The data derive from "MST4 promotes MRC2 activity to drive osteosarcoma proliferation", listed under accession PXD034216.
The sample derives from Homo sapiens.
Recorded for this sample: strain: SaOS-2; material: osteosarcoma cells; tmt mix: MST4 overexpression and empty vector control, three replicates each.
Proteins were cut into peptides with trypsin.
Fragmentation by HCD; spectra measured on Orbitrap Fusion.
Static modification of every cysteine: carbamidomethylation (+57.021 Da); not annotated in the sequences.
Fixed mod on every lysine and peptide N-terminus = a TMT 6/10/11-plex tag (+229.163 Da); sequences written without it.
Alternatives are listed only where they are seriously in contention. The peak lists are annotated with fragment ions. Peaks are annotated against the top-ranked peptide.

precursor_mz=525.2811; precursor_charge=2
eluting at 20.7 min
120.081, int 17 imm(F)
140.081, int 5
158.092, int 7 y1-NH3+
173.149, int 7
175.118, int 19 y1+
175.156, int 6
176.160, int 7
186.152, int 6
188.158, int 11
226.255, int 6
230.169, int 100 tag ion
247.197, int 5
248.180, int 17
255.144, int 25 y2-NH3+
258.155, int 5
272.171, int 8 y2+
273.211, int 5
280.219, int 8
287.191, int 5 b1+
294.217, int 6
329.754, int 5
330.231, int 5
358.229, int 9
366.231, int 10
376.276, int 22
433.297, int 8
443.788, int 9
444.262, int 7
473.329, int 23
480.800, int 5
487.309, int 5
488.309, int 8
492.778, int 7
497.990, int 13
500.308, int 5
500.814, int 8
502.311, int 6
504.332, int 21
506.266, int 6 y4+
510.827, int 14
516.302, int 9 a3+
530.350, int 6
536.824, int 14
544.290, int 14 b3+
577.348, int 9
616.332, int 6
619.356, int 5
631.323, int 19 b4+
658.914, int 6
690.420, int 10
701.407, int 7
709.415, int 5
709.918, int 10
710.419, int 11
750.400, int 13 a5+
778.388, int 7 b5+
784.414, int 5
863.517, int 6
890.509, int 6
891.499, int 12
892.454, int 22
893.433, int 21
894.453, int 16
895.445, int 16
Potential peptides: {"GQESFPR": "95%"}
Share of listed intensity explained: 34%
Bonds covered: 5 of 6
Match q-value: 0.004
From protein: Telomerase-binding protein EST1A (SMG6, Q86US8)
Protein positions: 117-123
Taxon: Homo sapiens
Observed mass: 1048.548 Da
Residues whose order the peaks leave open: Q2-E3